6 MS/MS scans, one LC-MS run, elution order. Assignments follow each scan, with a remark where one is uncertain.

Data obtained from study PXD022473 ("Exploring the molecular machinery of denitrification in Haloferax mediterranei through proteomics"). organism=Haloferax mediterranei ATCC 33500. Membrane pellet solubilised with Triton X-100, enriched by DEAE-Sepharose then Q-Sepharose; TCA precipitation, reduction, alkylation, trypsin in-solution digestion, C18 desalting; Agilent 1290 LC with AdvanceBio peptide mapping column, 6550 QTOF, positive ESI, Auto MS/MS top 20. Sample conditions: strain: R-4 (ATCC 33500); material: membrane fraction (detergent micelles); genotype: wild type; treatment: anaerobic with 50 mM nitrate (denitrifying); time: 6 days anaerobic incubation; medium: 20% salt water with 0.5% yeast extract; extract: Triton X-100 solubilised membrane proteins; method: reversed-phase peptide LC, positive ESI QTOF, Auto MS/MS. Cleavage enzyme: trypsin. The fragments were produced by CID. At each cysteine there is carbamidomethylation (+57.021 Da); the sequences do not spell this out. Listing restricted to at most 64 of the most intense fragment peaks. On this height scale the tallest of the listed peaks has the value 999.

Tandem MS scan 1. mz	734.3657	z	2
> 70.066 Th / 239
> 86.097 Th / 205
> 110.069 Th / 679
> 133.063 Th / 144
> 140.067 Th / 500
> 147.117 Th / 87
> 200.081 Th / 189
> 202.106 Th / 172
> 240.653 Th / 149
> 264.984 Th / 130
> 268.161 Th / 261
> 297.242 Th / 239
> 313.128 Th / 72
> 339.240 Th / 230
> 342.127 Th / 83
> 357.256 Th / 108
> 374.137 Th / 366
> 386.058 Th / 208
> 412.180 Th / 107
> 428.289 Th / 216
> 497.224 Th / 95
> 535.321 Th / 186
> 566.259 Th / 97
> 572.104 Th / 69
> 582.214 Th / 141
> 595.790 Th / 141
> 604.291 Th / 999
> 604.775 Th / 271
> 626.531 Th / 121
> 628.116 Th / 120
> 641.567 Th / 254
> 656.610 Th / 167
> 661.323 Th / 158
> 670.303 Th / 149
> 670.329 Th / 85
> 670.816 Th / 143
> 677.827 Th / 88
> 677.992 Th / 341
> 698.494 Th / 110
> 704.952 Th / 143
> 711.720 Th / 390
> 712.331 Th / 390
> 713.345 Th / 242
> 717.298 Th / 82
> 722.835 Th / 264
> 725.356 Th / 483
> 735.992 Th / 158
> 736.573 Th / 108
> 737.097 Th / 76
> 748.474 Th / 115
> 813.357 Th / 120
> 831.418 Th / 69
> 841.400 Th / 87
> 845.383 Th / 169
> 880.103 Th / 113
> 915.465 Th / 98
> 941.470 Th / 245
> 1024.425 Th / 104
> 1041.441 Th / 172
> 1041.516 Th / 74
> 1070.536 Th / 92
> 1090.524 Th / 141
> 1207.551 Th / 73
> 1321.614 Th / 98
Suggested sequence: LFHETQFDAPLK, carrying a sodium ion in place of a proton (+21.982 Da) at an undetermined site
Confidence in the match: 0.90
Alternatives: -
Fragment annotation: 357.256 [y3], 428.289 [y4], 941.470 [y8], 1207.551 [y10], 604.291 [y10(2+)], 677.827 [y11(2+)], 604.775 [b10(2+)], 1321.614 [b11], 661.323 [b11(2+)], 339.240 [y3-H2O], 725.356 [parent-H2O(2+)], 70.066 [Imm-P], 86.097 [Imm-L/I], 110.069 [Imm-H]

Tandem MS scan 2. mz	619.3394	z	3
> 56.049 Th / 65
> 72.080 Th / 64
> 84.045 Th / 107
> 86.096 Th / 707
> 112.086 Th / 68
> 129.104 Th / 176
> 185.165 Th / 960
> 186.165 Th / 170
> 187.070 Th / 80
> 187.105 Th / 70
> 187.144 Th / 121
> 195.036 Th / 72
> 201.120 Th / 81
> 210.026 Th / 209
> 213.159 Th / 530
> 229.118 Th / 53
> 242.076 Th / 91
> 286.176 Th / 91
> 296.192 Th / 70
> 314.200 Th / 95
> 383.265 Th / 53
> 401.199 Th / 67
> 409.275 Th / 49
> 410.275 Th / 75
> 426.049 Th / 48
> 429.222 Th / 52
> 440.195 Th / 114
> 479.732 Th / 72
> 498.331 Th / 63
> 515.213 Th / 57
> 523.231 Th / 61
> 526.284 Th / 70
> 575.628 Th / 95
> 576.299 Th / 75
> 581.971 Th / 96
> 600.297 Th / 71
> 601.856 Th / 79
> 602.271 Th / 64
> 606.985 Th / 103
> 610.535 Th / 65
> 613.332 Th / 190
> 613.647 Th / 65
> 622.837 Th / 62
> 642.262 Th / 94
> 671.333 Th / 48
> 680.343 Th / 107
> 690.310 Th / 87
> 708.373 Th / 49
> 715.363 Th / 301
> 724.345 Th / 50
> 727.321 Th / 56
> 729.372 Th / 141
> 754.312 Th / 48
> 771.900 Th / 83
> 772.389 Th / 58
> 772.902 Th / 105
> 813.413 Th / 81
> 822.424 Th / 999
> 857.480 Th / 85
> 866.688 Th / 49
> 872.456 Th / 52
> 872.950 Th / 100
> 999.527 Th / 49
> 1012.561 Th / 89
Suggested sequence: IVTLADTGVEKPADLEGK
Confidence in the match: 0.90
Alternatives: -
Bonds covered: 6 of 17
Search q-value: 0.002
Protein match: C4-dicarboxylate ABC transporter substrate-binding protein (imp, I3R8S8)
Organism: Haloferax mediterranei
Specificity: one end was not made by the enzyme
Fragment annotation: 729.372 [y7], 857.480 [y8], 715.363 [y14(2+)], 771.900 [y15(2+)], 822.424 [y16(2+)], 213.159 [b2], 498.331 [b5], 999.527 [b10], 129.104 [y1-H2O], 187.105 [y2-NH3], 671.333 [y13-NH3(2+)], 813.413 [y16-H2O(2+)], 296.192 [b3-H2O], 409.275 [b4-H2O], 185.165 [a2], 613.332 [parent-H2O(3+)], 187.070 [internal AD], 229.118 [internal VE], 286.176 [internal TLA], 401.199 [internal TLAD], 72.080 [Imm-V], 84.045 [Imm-E-H2O], 86.096 [Imm-L/I]

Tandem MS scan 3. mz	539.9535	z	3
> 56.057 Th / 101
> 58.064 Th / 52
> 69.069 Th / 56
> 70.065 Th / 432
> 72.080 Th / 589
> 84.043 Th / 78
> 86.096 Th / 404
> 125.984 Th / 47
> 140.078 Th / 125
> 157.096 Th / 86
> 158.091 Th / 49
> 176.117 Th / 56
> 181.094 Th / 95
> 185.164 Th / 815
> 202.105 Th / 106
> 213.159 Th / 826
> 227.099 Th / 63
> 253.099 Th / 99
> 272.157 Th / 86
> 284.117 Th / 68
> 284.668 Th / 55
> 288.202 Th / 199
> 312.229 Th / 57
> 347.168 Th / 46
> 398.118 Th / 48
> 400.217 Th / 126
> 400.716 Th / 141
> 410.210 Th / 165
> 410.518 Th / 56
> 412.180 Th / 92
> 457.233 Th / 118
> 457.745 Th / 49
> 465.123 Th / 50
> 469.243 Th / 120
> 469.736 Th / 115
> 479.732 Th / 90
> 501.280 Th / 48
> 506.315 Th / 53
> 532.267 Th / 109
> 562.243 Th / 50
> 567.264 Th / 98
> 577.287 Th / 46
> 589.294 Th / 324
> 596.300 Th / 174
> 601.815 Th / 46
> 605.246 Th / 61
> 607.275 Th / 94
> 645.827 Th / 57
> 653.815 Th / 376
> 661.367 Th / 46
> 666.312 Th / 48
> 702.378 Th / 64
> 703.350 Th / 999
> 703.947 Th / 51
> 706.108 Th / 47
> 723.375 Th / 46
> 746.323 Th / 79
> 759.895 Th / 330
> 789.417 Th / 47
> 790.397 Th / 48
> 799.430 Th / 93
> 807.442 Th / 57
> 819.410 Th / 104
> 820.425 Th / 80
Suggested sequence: VLVDGAIEPLGDELR plus a sodium ion in place of a proton (+21.982 Da), site not determined
Confidence in the match: 0.90
Alternatives: -
Fragment annotation: 288.202 [y2], 532.267 [y4], 589.294 [y5], 702.378 [y6], 799.430 [y7], 400.217 [y7(2+)], 596.300 [y11(2+)], 653.815 [y12(2+)], 703.350 [y13(2+)], 759.895 [y14(2+)], 213.159 [b2], 312.229 [b3], 819.410 [b8], 158.091 [y1-NH3], 185.164 [a2], 70.065 [Imm-P], 72.080 [Imm-V], 84.043 [Imm-E-H2O], 86.096 [Imm-L/I]

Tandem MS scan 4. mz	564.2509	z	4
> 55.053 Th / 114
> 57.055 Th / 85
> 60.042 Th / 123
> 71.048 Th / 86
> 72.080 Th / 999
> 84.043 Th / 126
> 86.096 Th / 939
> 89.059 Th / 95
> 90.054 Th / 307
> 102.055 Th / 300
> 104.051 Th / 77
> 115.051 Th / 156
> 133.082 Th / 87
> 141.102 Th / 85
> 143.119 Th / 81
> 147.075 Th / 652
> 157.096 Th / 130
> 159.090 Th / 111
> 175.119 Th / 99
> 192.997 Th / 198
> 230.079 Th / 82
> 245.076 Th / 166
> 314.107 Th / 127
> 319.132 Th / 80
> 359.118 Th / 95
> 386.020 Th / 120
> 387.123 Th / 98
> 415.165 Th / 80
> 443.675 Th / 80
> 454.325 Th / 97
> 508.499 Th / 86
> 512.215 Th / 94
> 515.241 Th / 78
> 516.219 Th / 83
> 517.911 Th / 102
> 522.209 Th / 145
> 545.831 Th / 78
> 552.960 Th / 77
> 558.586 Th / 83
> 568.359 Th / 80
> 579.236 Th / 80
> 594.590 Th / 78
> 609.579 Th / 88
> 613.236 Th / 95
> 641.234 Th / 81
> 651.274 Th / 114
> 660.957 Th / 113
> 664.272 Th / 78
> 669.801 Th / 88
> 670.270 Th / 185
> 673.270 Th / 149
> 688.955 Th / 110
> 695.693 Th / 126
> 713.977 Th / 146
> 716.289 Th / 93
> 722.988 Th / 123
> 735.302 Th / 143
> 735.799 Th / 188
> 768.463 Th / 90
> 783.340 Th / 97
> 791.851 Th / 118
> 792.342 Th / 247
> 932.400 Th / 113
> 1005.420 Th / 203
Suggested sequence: GGDELAELGELDEREEVEVGA, carrying a potassium ion in place of a proton (+37.956 Da) at an undetermined site
Confidence in the match: 0.40
Alternatives: -
Fragment annotation: 90.054 [y1], 147.075 [y2], 512.215 [y5], 735.302 [y13(2+)], 791.851 [y14(2+)], 115.051 [b2], 230.079 [b3], 359.118 [b4], 783.340 [y14-NH3(2+)], 72.080 [Imm-V], 84.043 [Imm-E-H2O], 86.096 [Imm-L/I], 102.055 [Imm-E], 735.799 [y13(2+) isotope]

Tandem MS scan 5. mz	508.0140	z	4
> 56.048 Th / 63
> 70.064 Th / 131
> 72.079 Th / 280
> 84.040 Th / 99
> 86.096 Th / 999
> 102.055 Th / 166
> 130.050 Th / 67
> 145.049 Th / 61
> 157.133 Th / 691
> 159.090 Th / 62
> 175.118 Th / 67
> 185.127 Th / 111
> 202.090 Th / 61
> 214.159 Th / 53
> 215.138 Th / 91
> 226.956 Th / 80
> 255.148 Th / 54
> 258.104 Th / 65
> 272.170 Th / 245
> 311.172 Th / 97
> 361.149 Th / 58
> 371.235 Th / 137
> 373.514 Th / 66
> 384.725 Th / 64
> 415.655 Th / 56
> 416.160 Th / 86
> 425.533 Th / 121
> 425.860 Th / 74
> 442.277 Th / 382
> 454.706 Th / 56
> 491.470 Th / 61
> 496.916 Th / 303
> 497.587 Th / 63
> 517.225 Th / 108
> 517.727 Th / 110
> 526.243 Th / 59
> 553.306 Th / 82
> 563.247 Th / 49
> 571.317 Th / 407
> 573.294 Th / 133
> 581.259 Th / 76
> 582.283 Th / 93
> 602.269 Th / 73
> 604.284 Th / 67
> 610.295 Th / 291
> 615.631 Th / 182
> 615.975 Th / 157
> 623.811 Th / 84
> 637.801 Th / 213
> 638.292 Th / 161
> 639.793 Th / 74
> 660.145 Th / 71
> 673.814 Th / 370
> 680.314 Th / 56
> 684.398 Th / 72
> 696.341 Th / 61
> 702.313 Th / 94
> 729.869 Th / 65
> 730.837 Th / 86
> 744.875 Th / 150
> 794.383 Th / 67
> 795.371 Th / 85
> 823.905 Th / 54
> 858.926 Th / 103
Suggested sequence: ALEAGVPVEEIQAIEAVPR, carrying a calcium ion in place of two protons (+37.947 Da) at an undetermined site
Confidence in the match: 0.90
Alternatives: -
Protein match: A-type ATP synthase subunit A (atpA, I3R1D1)
Organism: Haloferax mediterranei
Fragment annotation: 175.118 [y1], 272.170 [y2], 371.235 [y3], 442.277 [y4], 571.317 [y5], 684.398 [y6], 582.283 [y10(2+)], 696.341 [y12(2+)], 744.875 [y13(2+)], 185.127 [b2], 255.148 [y2-NH3], 553.306 [y5-H2O], 637.801 [y11-H2O(2+)], 638.292 [y11-NH3(2+)], 157.133 [a2], 258.104 [internal EAG], 70.064 [Imm-P], 72.079 [Imm-V], 86.096 [Imm-L/I], 102.055 [Imm-E]

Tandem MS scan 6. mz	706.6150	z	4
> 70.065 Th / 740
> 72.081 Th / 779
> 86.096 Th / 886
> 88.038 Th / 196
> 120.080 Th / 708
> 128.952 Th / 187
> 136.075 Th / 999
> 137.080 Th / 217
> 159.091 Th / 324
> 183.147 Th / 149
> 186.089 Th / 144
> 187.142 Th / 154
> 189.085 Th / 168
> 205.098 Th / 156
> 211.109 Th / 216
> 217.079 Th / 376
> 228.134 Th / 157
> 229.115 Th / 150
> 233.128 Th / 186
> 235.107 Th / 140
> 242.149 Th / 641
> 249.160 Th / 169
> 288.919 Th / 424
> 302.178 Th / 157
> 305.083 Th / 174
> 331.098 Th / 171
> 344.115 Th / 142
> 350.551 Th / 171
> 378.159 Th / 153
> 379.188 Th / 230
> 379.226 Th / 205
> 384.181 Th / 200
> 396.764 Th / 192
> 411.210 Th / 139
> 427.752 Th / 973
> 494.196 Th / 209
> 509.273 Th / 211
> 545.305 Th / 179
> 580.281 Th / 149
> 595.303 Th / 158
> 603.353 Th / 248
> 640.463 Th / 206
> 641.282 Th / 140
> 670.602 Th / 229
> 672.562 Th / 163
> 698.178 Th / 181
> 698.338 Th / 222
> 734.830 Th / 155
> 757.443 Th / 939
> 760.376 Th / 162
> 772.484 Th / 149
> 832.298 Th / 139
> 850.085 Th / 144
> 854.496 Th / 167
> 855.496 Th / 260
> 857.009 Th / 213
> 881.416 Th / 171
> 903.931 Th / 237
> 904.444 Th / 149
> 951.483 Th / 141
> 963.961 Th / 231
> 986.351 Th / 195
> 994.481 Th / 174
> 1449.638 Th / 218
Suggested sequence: no peptide assigned